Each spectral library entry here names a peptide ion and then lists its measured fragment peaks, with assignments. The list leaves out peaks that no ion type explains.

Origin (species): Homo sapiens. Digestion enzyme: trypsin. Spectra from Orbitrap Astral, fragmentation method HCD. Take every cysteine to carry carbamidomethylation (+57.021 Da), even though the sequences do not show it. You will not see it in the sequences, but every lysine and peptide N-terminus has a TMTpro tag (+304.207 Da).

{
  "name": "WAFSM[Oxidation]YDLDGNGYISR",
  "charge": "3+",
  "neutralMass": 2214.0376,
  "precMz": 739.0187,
  "moz": [1109.521, 994.496, 881.408, 796.425, 766.382, 709.398, 562.329, 491.293, 305.216, 245.124, 201.122, 175.118, 136.076, 120.080],
  "RelativeIntensity": [257, 350, 358, 309, 661, 577, 999, 259, 185, 211, 267, 220, 730, 545],
  "label": ["y10", "y9", "y8", "b4", "y7", "b3", "b2", "b1", "whole tag", "y2-NH3", "int(IS)", "y1", "Imm-Y", "Imm-F"]
}
How sure: almost certain

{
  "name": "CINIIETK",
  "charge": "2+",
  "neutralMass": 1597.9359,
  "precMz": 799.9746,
  "moz": [1134.712, 1047.580, 918.540, 805.453, 794.491, 777.458, 692.371, 681.414, 578.336, 552.369, 534.358, 465.244, 451.320, 437.249, 305.215],
  "RelativeIntensity": [123, 398, 400, 652, 268, 263, 999, 454, 239, 502, 127, 593, 198, 188, 362],
  "label": ["y7", "b6", "b5", "b4", "y4", "y4-NH3", "b3", "y3", "b2", "y2", "y2-H2O", "b1", "y1", "a1", "whole tag"]
}
How sure: almost certain